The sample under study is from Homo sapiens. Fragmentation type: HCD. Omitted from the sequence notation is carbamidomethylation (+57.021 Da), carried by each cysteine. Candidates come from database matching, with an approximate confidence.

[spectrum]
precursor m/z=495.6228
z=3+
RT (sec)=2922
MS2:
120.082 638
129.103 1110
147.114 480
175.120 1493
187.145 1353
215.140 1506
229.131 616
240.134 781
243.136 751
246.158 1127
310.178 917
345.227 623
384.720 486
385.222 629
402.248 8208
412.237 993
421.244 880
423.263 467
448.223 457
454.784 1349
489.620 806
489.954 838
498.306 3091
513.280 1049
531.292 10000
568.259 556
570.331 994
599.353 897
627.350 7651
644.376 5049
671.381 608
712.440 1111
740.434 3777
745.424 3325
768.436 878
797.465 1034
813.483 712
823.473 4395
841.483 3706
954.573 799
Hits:
1) RLLDELTLEGVAR | 99%
PTMs: none
Theoretical neutral mass: 1483.8358 Da
Mass error: +7.2 ppm
Stretches of unproven order: R1-D4
Peaks accounted for: 175.120: y1 | 246.158: y2 | 345.227: y3 | 402.248: y4 | 531.292: y5 | 644.376: y6 | 745.424: y7 | 498.306: b4 | 627.350: b5 | 740.434: b6 | 841.483: b7 | 421.244: b7 2+ | 954.573: b8 | 229.131: y2-NH3 | 385.222: y4-NH3 | 513.280: y5-H2O | 823.473: b7-H2O | 412.237: b7-H2O 2+ | 599.353: a5 | 712.440: a6 | 813.483: a7 | 489.620: precursor-H2O 3+ | 187.145: int(LT-CO) | 215.140: int(LT) | 243.136: int(EL) | 489.954: precursor-H2O 3+ M+1